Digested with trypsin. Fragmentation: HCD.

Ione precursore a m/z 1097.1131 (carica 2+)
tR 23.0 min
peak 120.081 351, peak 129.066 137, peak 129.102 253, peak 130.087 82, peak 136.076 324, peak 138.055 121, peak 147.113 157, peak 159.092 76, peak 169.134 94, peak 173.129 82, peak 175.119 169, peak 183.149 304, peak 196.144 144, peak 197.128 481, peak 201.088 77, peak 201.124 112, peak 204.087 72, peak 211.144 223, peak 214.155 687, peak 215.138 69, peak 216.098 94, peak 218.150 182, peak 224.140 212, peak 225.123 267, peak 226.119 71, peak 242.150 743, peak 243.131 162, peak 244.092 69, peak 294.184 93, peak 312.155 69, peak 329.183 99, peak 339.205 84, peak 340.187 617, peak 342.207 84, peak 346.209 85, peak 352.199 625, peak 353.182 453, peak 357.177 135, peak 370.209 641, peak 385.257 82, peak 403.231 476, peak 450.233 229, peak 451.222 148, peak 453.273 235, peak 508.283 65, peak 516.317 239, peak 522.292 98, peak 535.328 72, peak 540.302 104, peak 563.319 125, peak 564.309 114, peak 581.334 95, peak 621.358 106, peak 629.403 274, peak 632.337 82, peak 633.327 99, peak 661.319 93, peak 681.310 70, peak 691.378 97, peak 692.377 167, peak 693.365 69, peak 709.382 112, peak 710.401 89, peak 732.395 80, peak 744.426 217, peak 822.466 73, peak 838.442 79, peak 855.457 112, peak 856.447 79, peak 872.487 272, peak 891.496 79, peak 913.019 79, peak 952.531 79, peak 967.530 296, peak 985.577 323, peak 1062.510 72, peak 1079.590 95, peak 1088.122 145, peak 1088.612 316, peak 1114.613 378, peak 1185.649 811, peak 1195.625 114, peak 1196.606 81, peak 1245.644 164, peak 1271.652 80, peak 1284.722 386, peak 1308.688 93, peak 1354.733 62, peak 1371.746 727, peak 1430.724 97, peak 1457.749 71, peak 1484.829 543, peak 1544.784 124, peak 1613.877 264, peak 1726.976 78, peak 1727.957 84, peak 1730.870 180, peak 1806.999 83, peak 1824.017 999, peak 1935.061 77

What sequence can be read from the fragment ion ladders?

Neutral precursor mass: 2192.212 Da, from m/z 1097.1131 at charge 2+.

y fragments, read from the C-terminus, starting with one water and one proton (19.018):
y1 147.113: +128.095 = K
y2 218.150: +71.037 = A
y3 346.209: +128.059 = Q
y4 403.231: +57.022 = G
y5 516.317: +113.086 = L/I
y6 629.403: +113.086 = L/I
y7 744.426: +115.023 = D
y8 872.487: +128.061 = Q
y9 985.577: +113.090 = L/I
y10 1114.613: +129.036 = E
y11 1185.649: +71.036 = A
y12 1284.722: +99.073 = V
y13 1371.746: +87.024 = S
y14 1484.829: +113.083 = L/I
y15 1613.877: +129.048 = E
y16 1726.976: +113.099 = L/I
y17 1824.017: +97.041 = P
Going from the last y ion to the whole peptide (MH+): 369.20 = residues not identified by this step

The b series goes from the N-terminus, and its starting value is a proton (1.007):
b2 242.150: +241.143 = a gap consistent with L/I + Q
b3 370.209: +128.059 = Q
b? 709.382: +339.173 = residues not identified by this step
b? 822.466: +113.084 = L/I

Sequence with mass gaps: <gap 241.143>QPLELSVAELQDLLGQAK. Any L could be I.

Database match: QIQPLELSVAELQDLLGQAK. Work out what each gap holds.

241.143 Da is QI, whose residues add up to 241.143.
Total: 2192.205 Da calculated, 2192.212 Da from the precursor.

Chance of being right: 99%
Peak assignments: 147.113 (y1), 218.150 (y2), 346.209 (y3), 403.231 (y4), 516.317 (y5), 629.403 (y6), 744.426 (y7), 872.487 (y8), 985.577 (y9), 1114.613 (y10), 1185.649 (y11), 1284.722 (y12), 1371.746 (y13), 1484.829 (y14), 1613.877 (y15), 1726.976 (y16), 1824.017 (y17), 242.150 (b2), 370.209 (b3), 709.382 (b6), 822.466 (b7), 129.102 (y1-H2O), 130.087 (y1-NH3), 201.124 (y2-NH3), 329.183 (y3-NH3), 855.457 (y8-NH3), 1354.733 (y13-NH3), 1806.999 (y17-NH3), 1935.061 (y18-NH3), 967.530 (y18-H2O 2+), 224.140 (b2-H2O), 225.123 (b2-NH3), 352.199 (b3-H2O), 353.182 (b3-NH3), 450.233 (b4-NH3), 563.319 (b5-NH3), 691.378 (b6-H2O), 891.496 (b8-H2O), 214.155 (a2), 342.207 (a3), 1088.122 (parent-H2O 2+), 1088.612 (parent-NH3 2+), 183.149 (int PL-CO), 201.088 (int AE), 211.144 (int PL), 216.098 (int QD-CO), 226.119 (int QP), 244.092 (int QD), 339.205 (int IQP), 340.187 (int PLE), 357.177 (int LQD), 453.273 (int PLEL), 540.302 (int PLELS)